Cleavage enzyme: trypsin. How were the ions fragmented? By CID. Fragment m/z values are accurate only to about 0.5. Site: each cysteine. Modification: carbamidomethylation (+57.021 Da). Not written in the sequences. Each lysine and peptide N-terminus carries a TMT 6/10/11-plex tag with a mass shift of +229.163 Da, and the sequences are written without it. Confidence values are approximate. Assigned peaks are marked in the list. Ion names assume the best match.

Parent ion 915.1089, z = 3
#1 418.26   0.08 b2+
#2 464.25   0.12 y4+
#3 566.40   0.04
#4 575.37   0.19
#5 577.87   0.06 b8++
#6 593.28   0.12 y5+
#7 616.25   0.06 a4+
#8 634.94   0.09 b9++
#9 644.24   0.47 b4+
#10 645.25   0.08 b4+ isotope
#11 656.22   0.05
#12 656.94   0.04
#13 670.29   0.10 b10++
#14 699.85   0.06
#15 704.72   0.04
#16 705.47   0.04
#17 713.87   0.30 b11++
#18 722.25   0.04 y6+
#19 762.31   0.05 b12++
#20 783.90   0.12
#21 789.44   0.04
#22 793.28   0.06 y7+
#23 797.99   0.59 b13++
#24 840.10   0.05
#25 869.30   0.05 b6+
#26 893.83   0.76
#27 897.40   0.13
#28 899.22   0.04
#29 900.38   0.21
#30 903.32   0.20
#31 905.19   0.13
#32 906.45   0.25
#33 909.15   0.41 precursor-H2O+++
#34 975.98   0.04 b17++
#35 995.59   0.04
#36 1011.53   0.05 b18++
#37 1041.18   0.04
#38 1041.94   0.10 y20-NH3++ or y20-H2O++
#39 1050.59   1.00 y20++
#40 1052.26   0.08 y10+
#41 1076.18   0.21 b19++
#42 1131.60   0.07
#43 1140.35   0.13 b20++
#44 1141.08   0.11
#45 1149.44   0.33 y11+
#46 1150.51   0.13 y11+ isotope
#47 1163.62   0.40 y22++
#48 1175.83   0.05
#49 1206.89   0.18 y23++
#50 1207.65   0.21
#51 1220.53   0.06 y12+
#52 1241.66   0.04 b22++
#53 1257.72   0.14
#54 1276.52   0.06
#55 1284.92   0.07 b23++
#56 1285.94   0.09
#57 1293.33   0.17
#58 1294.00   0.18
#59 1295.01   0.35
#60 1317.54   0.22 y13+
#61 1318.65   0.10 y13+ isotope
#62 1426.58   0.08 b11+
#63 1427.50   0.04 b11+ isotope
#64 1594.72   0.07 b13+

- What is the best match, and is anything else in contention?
  TSPEPQRENASPAPGTTAEEAMSR, 99%

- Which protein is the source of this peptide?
  Large proline-rich protein BAG6 (Bag6, Q9Z1R2), residues 985 to 1008.